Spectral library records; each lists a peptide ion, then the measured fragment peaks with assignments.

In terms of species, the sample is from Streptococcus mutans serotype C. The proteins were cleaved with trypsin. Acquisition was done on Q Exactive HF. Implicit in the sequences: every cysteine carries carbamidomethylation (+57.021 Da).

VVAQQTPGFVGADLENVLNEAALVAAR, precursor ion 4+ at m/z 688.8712
199.144  20 b2+
200.103  9 int(AQ)
201.123  10
226.082  9 int(EN-H2O)
228.134  9 int(LN)
244.092  35 int(EN)
246.156  11 y2+
274.155  10
302.150  8 int(PGF)
317.192  44 y3+
328.159  9 int(AQQ)
343.159  16 int(ENV)
357.176  16 int(LEN)
398.239  8 b4+
416.261  57 y4+
526.298  15 b5+
529.346  50 y5+
600.381  70 y6+
609.335  19 b6-H2O+
610.326  12
627.344  34 b6+
644.301  16
671.420  62 y7+
682.303  14
699.330  11
781.420  32 b8+
800.461  41 y8+
886.435  9
897.474  8 y9-NH3+
910.470  12 b9-H2O+
911.473  13 b9-H2O+ iso1
914.504  100 y9+
926.986  10
927.469  10
928.490  43 b9+
1010.563  11 y10-NH3+
1027.585  92 y10+
1126.653  12 y11+
1240.694  23 y12+
1369.737  10 y13+
Probability: 0.99